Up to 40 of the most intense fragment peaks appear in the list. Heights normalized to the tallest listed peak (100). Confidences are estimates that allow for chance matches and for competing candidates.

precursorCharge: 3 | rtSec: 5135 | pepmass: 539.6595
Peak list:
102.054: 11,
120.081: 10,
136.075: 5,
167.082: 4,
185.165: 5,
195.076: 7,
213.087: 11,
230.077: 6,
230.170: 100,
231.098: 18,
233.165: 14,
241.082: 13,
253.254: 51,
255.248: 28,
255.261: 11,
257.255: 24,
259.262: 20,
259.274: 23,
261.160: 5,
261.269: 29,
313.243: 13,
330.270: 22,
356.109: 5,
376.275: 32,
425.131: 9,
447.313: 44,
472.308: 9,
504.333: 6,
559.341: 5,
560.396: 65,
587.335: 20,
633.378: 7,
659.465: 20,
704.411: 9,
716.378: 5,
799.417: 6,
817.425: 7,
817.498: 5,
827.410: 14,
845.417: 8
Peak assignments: y1+ +K[+229.1629] at 376.275; y2+ +A at 447.313; y3+ +L at 560.396; y4+ +V at 659.465; b5+ at 845.417; b2-H2O+ at 241.082; b3-H2O+ at 356.109; b5-H2O+ at 827.410; a1+ at 102.054; a2+ at 231.098; a5+ at 817.425; int(DNK[+229.1629]) at 587.335; int(EDNK[+229.1629]) at 716.378; cleaved tag at 230.170
Rank 1: EEDNK[+229.1629]LVLAK[+229.1629], very strong
PTMs: a TMT 6/10/11-plex tag on K5 and a TMT 6/10/11-plex tag on K10
Error: +1.0 ppm
Share of listed intensity explained: 51%
Backbone bonds with an ion: 5 of 9
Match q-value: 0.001
Source protein: Profilin (MGAL_10B041021, A0A8B6FT25)
Species: Mytilus galloprovincialis
Measured neutral mass: 1615.957 Da
Order not fixed by the main ion series: E1-K5

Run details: Sample origin: Mytilus galloprovincialis. Mediterranean mussels were challenged with waterborne Vibrio splendidus for 24 hours and hemolymph proteomes were compared with unchallenged controls. Hemocytes and serum were analysed separately, each as a TMT 10-plex of 5 control and 5 infected pools, fractionated into 8 high-pH fractions. Conditions of this sample: run type: fraction series; material: hemocytes; tmt mix: 5 control and 5 Vibrio splendidus infected pools; fraction: high pH fraction 4. Digestion enzyme: trypsin. Measured on LTQ Orbitrap Elite.